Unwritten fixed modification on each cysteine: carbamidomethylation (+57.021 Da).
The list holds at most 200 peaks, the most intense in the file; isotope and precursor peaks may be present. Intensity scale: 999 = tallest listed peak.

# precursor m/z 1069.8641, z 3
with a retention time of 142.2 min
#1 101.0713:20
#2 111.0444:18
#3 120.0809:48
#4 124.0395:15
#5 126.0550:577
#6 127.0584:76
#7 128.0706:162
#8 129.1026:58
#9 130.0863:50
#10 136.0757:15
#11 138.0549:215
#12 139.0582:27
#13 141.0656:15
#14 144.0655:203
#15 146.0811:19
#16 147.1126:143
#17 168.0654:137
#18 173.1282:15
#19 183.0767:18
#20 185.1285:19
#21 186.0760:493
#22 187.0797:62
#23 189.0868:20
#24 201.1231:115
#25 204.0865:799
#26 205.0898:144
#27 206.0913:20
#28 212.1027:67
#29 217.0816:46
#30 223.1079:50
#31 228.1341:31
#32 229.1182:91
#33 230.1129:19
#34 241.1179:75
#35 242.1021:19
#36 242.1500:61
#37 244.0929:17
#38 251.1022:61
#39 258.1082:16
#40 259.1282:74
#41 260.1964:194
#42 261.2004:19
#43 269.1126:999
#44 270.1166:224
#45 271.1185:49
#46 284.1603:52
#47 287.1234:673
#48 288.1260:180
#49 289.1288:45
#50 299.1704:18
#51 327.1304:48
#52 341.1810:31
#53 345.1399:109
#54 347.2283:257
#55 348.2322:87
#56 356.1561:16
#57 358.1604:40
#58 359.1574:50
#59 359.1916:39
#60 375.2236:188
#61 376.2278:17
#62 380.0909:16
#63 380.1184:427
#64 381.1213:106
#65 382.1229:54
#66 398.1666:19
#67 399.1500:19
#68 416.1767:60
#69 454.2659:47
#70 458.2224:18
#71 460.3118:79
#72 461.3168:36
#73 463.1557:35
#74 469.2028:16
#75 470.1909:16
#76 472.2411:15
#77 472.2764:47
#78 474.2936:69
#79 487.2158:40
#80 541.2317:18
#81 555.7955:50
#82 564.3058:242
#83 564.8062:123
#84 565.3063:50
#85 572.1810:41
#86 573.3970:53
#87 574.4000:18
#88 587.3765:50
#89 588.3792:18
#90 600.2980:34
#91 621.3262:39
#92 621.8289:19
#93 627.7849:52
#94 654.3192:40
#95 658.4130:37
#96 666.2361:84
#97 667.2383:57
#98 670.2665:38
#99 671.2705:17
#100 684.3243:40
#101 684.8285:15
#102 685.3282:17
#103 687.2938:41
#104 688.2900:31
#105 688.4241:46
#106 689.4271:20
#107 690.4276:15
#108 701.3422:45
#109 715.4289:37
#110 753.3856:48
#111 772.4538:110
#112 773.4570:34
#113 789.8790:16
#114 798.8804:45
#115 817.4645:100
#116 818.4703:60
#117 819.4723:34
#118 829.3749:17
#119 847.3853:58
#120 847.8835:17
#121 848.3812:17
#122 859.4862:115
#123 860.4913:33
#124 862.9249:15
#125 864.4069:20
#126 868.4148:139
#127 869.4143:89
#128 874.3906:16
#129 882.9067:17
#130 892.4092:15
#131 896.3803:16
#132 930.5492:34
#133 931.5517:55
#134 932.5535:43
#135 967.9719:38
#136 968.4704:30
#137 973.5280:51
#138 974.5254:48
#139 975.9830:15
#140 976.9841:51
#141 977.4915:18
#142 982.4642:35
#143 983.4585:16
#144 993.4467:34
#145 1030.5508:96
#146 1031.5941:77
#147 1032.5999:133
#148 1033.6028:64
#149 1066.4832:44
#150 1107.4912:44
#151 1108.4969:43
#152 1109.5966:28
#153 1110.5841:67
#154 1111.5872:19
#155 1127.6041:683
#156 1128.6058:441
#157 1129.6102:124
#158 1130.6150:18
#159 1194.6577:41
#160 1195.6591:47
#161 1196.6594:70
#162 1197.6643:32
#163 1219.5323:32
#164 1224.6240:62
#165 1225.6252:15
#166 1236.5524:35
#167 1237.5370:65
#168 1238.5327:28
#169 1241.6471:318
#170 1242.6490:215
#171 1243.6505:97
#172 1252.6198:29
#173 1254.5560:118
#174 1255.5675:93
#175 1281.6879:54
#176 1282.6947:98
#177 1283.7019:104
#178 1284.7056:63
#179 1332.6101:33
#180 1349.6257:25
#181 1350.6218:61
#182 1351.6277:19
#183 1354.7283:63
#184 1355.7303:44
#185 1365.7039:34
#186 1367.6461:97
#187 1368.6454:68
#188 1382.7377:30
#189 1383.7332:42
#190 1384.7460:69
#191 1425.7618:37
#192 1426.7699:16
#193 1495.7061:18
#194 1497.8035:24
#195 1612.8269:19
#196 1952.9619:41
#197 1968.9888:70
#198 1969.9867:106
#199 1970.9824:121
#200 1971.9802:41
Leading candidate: TSIGLNDYENFIQTDAAINPGNSGGALVDLK - very strong
PTMs: none | Chemical formula: C139H219N37O50 | Calculated monoisotopic mass: 3206.5732 Da | Precursor error: -0.8 ppm | Cleavages seen: 25 of 30 | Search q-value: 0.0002 | Protein match: Serine protease (NAMH_0044, B9L778) | Location: 200-230 | Observed mass: 3206.570 Da | Order not shown by the fragments: T1-S2, I3-G4, N6-D7, T14-A16
Annotated peaks: 101.0713 is immonium Q | 120.0809 is immonium F | 129.1026 is y1-H2O | 130.0863 is y1-NH3 | 136.0757 is immonium Y | 147.1126 is y1 | 189.0868 is b2 | 242.1500 is int(GAL) | 258.1082 is int(DAA) | 260.1964 is y2 | 261.2004 is y2 isotope | 284.1603 is b3-H2O | 299.1704 is int(AIN) | 327.1304 is int(QTD-H2O) | 341.1810 is b4-H2O | 345.1399 is int(QTD) | 356.1561 is int(PGNS) | 359.1574 is int(TDAA) | 359.1916 is b4 | 375.2236 is y3 | 376.2278 is y3 isotope | 416.1767 is int(QTDA) | 454.2659 is b5-H2O | 458.2224 is int(IQTD) | 472.2764 is b5 | 474.2936 is y4 | 555.7955 is y12-NH3++ | 564.3058 is y12++ | 564.8062 is y12++ isotope | 565.3063 is y12++ 2nd isotope | 587.3765 is y5 | 588.3792 is y5 isotope | 621.3262 is y13++ | 621.8289 is y13++ isotope | 658.4130 is y6 | 684.3243 is b7-NH3 | 685.3282 is b7-NH3 isotope | 701.3422 is b7 | 715.4289 is y7 | 772.4538 is y8 | 773.4570 is y8 isotope | 847.3853 is b8-NH3 | 848.3812 is b8-NH3 isotope | 859.4862 is y9 | 860.4913 is y9 isotope | 864.4069 is b8 | 973.5280 is y10 | 974.5254 is y10 isotope | 993.4467 is b9 | 1030.5508 is y11 | 1107.4912 is b10 | 1108.4969 is b10 isotope | 1109.5966 is y12-H2O | 1110.5841 is y12-NH3 | 1111.5872 is y12-NH3 isotope | 1127.6041 is y12 | 1128.6058 is y12 isotope | 1129.6102 is y12 2nd isotope | 1130.6150 is y12 3rd isotope | 1224.6240 is y13-NH3 | 1225.6252 is y13-NH3 isotope | 1236.5524 is b11-H2O | 1237.5370 is b11-NH3 | 1238.5327 is b11-NH3 isotope | 1241.6471 is y13 | 1242.6490 is y13 isotope | 1243.6505 is y13 2nd isotope | 1254.5560 is b11 | 1255.5675 is b11 isotope | 1349.6257 is b12-H2O | 1350.6218 is b12-NH3 | 1351.6277 is b12-NH3 isotope | 1354.7283 is y14 | 1355.7303 is y14 isotope | 1367.6461 is b12 | 1368.6454 is b12 isotope | 1425.7618 is y15 | 1426.7699 is y15 isotope | 1495.7061 is b13

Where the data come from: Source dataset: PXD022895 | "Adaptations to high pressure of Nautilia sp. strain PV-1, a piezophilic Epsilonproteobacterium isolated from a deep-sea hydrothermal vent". The sample was prepared from Nautilia sp. PV-1. Experimental condition: strain: PV-1; material: cells; genome: NZ_CP026530. Proteolysis: trypsin. The instrument in this experiment was Q Exactive HF.